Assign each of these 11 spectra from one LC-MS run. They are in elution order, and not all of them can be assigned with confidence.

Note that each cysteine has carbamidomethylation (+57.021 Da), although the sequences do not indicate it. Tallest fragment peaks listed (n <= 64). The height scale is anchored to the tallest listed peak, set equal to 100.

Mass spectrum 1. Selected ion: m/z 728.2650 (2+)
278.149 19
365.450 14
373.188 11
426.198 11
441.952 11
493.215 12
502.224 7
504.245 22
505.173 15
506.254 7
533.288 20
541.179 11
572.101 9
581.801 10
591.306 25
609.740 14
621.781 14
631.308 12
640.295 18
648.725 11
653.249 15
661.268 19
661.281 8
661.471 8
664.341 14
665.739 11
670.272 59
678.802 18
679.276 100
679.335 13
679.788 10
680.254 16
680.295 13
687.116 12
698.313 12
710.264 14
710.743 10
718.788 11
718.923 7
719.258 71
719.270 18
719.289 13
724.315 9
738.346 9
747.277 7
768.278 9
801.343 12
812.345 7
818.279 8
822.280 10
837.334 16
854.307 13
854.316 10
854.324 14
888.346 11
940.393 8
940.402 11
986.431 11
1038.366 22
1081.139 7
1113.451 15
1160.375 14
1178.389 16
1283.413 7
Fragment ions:
- 278.149: y2
- 373.188: b3
- 504.245: y4
- 653.249: y5-H2O
- 679.276: parent-H3PO4²⁺
- 719.258: parent-H2O²⁺
- 854.307: b8-H3PO4
- 1160.375: b10-H2O
- 1178.389: b10
Putative peptide: ERSS[Phospho]SASS[Phospho]PEMK
Chance of being right: 0.25
Next best: ERSSS[Phospho]ASS[Phospho]PEMK (confidence 0.15); ERS[Phospho]SSASS[Phospho]PEMK (confidence 0.10); ERSSSAS[Phospho]S[Phospho]PEMK (confidence 0.10); another sequence or form (confidence 0.40)

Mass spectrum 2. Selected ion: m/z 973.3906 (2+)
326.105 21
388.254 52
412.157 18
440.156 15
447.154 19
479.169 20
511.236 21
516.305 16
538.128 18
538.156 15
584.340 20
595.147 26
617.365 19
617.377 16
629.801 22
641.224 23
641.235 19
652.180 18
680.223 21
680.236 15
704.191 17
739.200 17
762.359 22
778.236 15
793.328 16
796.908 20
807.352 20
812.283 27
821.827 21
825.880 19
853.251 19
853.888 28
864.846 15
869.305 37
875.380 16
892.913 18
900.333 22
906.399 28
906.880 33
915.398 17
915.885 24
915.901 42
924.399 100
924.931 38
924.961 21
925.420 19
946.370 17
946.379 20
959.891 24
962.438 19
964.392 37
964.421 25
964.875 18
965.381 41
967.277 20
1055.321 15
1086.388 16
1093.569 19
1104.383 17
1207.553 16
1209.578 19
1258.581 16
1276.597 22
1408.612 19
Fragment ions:
- 924.399: parent-H3PO4²⁺
- 964.392: parent-H2O²⁺
- 964.875: parent-NH3²⁺
- 965.381: parent-NH3²⁺ isotope
Putative peptide: YLTGT[Phospho]YVQEES[Phospho]PEGGR
Chance of being right: 0.35
Next best: YLTGTY[Phospho]VQEES[Phospho]PEGGR (confidence 0.15); YLT[Phospho]GTYVQEES[Phospho]PEGGR (confidence 0.10); another sequence or form (confidence 0.40)

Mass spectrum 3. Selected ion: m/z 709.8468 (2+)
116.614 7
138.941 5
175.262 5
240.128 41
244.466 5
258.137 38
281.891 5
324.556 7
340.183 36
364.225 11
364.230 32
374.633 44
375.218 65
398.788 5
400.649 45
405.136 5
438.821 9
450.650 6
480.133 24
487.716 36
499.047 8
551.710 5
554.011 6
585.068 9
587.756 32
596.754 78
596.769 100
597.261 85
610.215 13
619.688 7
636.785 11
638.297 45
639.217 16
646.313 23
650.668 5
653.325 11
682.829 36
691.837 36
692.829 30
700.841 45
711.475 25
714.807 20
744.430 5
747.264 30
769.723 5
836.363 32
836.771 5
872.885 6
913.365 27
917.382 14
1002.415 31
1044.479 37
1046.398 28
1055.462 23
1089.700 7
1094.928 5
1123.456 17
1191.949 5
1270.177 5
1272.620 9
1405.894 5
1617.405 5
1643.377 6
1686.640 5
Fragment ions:
- 364.230: b3
- 375.218: y3
- 587.756: y9-H2O²⁺
- 596.754: y9²⁺
- 597.261: y9²⁺ isotope
- 636.785: b10²⁺
- 700.841: parent-H2O²⁺
- 836.363: b6
Putative peptide: LLHTQY[Phospho]HAVEK
Chance of being right: 0.98
Next best: -
Error: +2.5 ppm
Species: Homo sapiens
Residues whose order the peaks leave open: T4-Y6, H7-A8, V9-E10

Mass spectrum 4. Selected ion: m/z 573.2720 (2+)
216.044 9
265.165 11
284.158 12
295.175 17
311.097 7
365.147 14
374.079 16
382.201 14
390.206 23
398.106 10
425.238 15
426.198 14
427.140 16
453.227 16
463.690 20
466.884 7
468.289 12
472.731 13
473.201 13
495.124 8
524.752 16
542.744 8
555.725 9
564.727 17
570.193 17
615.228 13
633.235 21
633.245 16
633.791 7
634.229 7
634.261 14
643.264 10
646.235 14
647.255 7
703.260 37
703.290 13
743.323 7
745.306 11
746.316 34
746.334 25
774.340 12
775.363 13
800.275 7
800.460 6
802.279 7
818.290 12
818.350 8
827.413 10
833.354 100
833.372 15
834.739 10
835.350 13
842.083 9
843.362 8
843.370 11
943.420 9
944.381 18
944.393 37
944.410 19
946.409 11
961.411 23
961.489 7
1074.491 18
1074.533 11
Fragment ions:
- 295.175: b3-H2O
- 365.147: y5-NH3²⁺
- 382.201: b4-H2O
- 390.206: y3
- 615.228: y4-H2O
- 633.235: y4
- 746.316: y5
- 833.354: y6
- 944.381: y7-NH3
- 961.411: y7
- 1074.491: y8
Putative peptide: ALQSLY[Phospho]TNR
Chance of being right: 0.99
Next best: -
Error: +1.4 ppm
Species: Homo sapiens
Residues whose order the peaks leave open: T7-R9

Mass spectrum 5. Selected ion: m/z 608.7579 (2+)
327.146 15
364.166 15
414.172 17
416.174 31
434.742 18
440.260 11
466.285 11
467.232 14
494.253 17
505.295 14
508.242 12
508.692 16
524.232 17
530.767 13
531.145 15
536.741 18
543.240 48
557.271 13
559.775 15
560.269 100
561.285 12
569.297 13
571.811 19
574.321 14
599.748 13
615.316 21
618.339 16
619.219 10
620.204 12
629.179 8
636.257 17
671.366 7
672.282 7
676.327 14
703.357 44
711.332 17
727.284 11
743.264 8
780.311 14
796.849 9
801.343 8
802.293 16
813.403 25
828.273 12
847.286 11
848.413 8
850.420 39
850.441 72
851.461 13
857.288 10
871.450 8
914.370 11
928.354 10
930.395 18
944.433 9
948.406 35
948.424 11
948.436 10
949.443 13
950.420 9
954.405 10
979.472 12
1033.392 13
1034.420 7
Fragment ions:
- 416.174: b3
- 494.253: y9-H3PO4²⁺
- 505.295: y5
- 543.240: y9²⁺
- 559.775: parent-H3PO4²⁺
- 574.321: y6-H3PO4
- 599.748: parent-H2O²⁺
- 703.357: y7-H3PO4
- 801.343: y7
- 850.420: y8-H3PO4
- 930.395: y8-H2O
- 948.406: y8
Putative peptide: MHFES[Phospho]GSTLK
Chance of being right: 0.75
Next best: MHFESGS[Phospho]TLK (confidence 0.20); MHFESGST[Phospho]LK (confidence 0.05)
Species: Homo sapiens

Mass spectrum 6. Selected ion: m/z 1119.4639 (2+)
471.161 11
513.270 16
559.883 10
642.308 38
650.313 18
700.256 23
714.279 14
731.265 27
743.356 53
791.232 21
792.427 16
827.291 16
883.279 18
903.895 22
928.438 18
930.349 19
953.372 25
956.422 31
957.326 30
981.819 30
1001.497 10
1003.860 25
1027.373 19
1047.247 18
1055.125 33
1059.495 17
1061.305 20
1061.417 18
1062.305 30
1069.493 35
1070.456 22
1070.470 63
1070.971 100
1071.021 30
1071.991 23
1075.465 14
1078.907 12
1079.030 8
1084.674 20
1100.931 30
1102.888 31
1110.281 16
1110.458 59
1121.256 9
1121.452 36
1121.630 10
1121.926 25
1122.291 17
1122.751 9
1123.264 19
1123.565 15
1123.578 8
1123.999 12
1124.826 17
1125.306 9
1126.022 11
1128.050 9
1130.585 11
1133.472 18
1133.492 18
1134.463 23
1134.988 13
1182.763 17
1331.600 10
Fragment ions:
- 513.270: b5
- 642.308: b6
- 714.279: y5
- 743.356: b7
- 1027.373: y8-H2O
- 1070.470: parent-H3PO4²⁺
- 1070.971: parent-H3PO4²⁺ isotope
- 1110.458: parent-H2O²⁺
Putative peptide: KPAESETGLS[Phospho]LEDSDCYEK
Chance of being right: 0.40
Next best: KPAESETGLSLEDS[Phospho]DCYEK (confidence 0.20); another sequence or form (confidence 0.40)

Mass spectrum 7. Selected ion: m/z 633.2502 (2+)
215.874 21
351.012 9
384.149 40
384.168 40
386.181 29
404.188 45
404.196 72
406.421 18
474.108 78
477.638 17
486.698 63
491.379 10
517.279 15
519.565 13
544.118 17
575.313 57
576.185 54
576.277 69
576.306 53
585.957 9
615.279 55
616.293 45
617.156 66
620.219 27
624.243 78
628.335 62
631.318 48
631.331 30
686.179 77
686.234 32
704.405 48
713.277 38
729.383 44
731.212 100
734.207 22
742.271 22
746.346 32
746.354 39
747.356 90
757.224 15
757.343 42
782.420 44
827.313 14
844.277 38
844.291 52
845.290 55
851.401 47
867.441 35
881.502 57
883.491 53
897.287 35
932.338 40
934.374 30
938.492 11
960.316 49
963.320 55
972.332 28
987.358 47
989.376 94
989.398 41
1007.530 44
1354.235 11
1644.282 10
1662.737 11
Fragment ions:
- 386.181: y3-H2O
- 404.196: y3
- 517.279: y4
- 617.156: b4-H2O
- 624.243: parent-H2O²⁺
- 631.318: y5
- 731.212: b5-H2O
- 746.346: y6
- 844.291: b6-H2O
- 845.290: b6-H2O isotope
- 989.376: y7
Putative peptide: EFY[Phospho]DNLCPK
Chance of being right: 0.99
Next best: -
Error: +1.8 ppm
Species: Homo sapiens
Residues whose order the peaks leave open: E1-F2, C7-K9

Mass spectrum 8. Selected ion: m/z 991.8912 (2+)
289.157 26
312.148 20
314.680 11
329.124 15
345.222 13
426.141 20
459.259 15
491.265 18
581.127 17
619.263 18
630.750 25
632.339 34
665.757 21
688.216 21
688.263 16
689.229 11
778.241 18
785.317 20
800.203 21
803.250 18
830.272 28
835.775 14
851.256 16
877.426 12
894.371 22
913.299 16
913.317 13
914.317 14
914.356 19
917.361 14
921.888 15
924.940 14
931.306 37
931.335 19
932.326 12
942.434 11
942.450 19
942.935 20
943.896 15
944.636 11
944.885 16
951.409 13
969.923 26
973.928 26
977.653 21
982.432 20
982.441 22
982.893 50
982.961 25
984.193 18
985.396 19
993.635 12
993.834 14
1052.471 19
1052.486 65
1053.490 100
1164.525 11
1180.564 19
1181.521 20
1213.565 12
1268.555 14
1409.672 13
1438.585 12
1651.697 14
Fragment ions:
- 289.157: y2
- 632.339: y5
- 688.216: b5
- 803.250: b6
- 913.299: b7-H2O
- 931.306: b7
- 982.893: parent-H2O²⁺
- 1052.486: y8
- 1180.564: y9
- 1651.697: y12
Putative peptide: TDDY[Phospho]LDQPCYETINR
Chance of being right: 0.90
Next best: -
Error: -4.4 ppm
Species: Homo sapiens
Residues whose order the peaks leave open: T1-D3, Y4-L5, P8-Y10, E11-I13, N14-R15

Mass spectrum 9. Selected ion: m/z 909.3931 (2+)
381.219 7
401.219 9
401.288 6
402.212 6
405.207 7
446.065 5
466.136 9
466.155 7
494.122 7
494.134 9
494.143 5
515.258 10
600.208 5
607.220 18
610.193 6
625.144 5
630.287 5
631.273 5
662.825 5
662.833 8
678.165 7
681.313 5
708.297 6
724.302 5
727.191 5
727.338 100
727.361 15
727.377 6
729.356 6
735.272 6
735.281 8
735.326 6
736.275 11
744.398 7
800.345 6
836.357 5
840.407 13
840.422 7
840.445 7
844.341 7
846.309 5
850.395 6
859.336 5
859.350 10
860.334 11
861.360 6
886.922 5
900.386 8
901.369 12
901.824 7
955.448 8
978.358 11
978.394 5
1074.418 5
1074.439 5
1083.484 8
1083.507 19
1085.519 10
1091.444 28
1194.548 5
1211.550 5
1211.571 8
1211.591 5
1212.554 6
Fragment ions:
- 401.219: y3
- 466.136: a3
- 494.134: b3
- 515.258: y4
- 607.220: b4
- 630.287: y5
- 662.825: y11²⁺
- 727.338: y6
- 735.272: b5
- 840.422: y7
- 846.309: b6-NH3
- 900.386: parent-H2O²⁺
- 955.448: y8
- 978.358: b7
- 1074.418: b8-NH3
- 1083.507: y9
- 1091.444: b8
- 1194.548: y10-NH3
- 1211.571: y10
Putative peptide: Y[Phospho]SYLQQDLPDNPER
Chance of being right: 0.85
Next best: YSY[Phospho]LQQDLPDNPER (confidence 0.15)
Error: +2.6 ppm
Species: Homo sapiens
Residues whose order the peaks leave open: Y1-Y3, P12-R14

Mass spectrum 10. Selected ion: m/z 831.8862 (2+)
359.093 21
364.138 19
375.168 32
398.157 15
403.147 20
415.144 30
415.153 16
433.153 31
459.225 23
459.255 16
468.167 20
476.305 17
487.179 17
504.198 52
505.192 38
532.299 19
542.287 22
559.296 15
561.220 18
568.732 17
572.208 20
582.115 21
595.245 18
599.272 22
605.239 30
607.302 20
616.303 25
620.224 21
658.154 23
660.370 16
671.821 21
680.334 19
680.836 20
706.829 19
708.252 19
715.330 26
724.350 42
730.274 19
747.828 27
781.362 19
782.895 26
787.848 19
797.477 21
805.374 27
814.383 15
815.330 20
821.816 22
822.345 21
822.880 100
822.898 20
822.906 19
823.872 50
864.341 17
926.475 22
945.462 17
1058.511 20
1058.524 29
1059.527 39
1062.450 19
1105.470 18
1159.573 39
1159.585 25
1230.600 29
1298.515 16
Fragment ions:
- 403.147: internal DSEA
- 415.144: b4-H2O
- 433.153: b4
- 504.198: b5
- 572.208: internal TNIY[Phospho]
- 605.239: b6
- 607.302: y10-NH3²⁺
- 671.821: y11-NH3²⁺
- 680.334: y11²⁺
- 680.836: y11²⁺ isotope
- 715.330: y12-NH3²⁺
- 781.362: y13²⁺
- 782.895: parent-H3PO4²⁺
- 814.383: y6-NH3
- 815.330: b8-NH3
- 822.880: parent-H2O²⁺
- 926.475: y7-H2O
- 1058.524: y8
- 1159.573: y9
- 1230.600: y10
- 1298.515: b11-H2O
Putative peptide: TDSEATNIY[Phospho]LQLSK
Chance of being right: 0.75
Next best: TDSEATNIYLQLS[Phospho]K (confidence 0.15)
Species: Homo sapiens

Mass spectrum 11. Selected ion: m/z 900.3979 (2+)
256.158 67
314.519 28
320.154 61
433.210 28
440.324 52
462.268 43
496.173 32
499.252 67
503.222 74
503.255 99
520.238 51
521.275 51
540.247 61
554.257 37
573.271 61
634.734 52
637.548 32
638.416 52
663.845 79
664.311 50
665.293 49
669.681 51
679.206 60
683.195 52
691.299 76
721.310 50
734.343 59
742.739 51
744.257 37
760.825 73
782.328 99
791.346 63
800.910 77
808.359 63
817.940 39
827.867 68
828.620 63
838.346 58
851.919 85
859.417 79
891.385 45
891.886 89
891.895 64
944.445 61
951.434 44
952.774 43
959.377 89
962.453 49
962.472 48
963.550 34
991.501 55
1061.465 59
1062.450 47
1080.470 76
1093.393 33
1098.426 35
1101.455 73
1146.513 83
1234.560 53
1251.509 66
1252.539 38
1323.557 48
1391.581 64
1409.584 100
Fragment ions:
- 320.154: b3
- 540.247: y8²⁺
- 721.310: b8
- 782.328: y14-H2O²⁺
- 791.346: y14²⁺
- 838.346: y6
- 891.385: parent-H2O²⁺
- 891.886: parent-NH3²⁺
- 944.445: b10-H2O
- 951.434: y7
- 962.453: b10
- 1061.465: y8-H2O
- 1062.450: y8-NH3
- 1251.509: y10
- 1391.581: y12-H2O
- 1409.584: y12
Putative peptide: FATASADGQIY[Phospho]IYDGK
Chance of being right: 0.45
Next best: FATASADGQIYIY[Phospho]DGK (confidence 0.40)
Species: Homo sapiens

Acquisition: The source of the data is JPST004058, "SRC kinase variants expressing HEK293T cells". Species sampled: Homo sapiens. Sample conditions: strain: HEK293T; material: cell lysate; extract: TiO2 phosphopeptide enrichment. enzyme=trypsin.